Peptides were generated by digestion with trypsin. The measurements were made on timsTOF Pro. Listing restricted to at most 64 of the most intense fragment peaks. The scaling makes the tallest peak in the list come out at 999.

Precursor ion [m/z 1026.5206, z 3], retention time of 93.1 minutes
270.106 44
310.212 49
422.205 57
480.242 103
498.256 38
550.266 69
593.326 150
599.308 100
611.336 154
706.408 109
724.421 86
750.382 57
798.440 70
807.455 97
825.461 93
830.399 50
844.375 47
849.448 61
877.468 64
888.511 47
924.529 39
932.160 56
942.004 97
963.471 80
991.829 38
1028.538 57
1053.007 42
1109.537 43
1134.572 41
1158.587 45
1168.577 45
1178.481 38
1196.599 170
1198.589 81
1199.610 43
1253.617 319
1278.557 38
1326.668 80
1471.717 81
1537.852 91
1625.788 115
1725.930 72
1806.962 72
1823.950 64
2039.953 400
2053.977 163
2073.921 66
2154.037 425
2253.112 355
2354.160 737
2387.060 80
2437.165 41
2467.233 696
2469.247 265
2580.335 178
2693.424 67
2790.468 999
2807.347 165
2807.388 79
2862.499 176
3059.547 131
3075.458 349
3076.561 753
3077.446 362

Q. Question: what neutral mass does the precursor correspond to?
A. 3076.540 Da, from (m/z − 1.00728) × 3.

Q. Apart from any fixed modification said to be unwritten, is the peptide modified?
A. No, nothing to report.

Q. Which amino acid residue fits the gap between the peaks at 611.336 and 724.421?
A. Delta = 113.085; match: leucine or isoleucine (L/I) (residue mass 113.084).

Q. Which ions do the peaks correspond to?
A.
- 422.205: y4
- 550.266: y5 +Q
- 750.382: y7 +SL
- 849.448: y8 +V
- 1196.599: y11 +PYS
- 1253.617: y12 +G
- 1471.717: y14 +FA
- 1625.788: y16 +PG
- 963.471: y19^2 +KDG
- 2154.037: y21 +ID
- 2253.112: y22 +V
- 2354.160: y23 +T
- 2467.233: y24 +L
- 2580.335: y25 +L
- 2693.424: y26 +L
- 2790.468: y27 +P
- 498.256: b5
- 611.336: b6 +L
- 724.421: b7 +L
- 825.461: b8 +T
- 924.529: b9 +V
- 877.468: b17^2
- 1168.577: y23-H2O^2
- 270.106: b3-H2O
- 480.242: b5-H2O
- 593.326: b6-H2O
- 706.408: b7-H2O
- 807.455: b8-H2O
- 1806.962: b18-H2O
- 1199.610: b24-NH3^2

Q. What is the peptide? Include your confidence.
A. ESAPLLLTVIDKDGPGFAGPYSVSLQGMSK [90%]

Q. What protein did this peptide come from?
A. Cadherin domain-containing protein (A0A8C9ZDM0, Sander lucioperca), residues 481 to 510.

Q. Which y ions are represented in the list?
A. y4, y5, y7, y8, y11, y12, y14, y16, y19, y21, y22, y23, y24, y25, y26 and y27.

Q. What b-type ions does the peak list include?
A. b5, b6, b7, b8, b9 and b17.